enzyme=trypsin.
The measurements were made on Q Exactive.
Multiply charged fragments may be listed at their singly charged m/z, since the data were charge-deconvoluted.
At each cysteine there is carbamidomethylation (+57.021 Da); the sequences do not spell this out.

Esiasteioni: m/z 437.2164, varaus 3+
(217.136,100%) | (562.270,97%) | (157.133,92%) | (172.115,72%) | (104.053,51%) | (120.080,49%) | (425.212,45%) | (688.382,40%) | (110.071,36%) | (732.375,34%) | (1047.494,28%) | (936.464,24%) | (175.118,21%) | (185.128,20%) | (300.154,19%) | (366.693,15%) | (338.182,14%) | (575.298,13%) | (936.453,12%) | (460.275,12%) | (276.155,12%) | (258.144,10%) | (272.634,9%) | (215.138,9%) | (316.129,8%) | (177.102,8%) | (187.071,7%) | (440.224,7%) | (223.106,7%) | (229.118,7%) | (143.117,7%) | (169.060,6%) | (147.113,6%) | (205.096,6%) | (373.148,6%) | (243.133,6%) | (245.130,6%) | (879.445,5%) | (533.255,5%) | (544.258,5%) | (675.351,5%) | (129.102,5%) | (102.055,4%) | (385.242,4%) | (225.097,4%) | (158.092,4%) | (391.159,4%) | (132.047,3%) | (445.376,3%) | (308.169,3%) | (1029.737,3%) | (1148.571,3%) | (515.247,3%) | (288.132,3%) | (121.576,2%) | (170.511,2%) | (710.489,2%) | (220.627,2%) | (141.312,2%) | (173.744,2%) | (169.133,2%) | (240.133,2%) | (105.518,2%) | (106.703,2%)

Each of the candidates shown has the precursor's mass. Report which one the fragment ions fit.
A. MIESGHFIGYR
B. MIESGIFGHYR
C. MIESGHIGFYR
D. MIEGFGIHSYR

Choice D, MIEGFGIHSYR. Count the b and y ions that match: 5 for A, 5 for B, 6 for C and 12 for D.

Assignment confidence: 99%
Fragment ions:
imm E: 102.055
imm M: 104.053
imm H: 110.071
imm F: 120.080
y1-NH3: 158.092
internal-EG-H2O: 169.060
y1: 175.118
internal-GF-CO: 177.102
internal-EG: 187.071
internal-GF: 205.096
internal-IE-CO: 215.138
a2: 217.136
internal-HS: 225.097
internal-IE: 243.133
b2: 245.130
y4-H2O++: 272.634
internal-IEG: 300.154
internal-GIH: 308.169
y2: 338.182
y6++: 366.693
internal-EGFG: 391.159
y3: 425.212
y7++: 440.224
y9++: 533.255
y4-H2O: 544.258
y4: 562.270
y5: 675.351
y6: 732.375
y7: 879.445
y8: 936.464
y9-H2O: 1047.494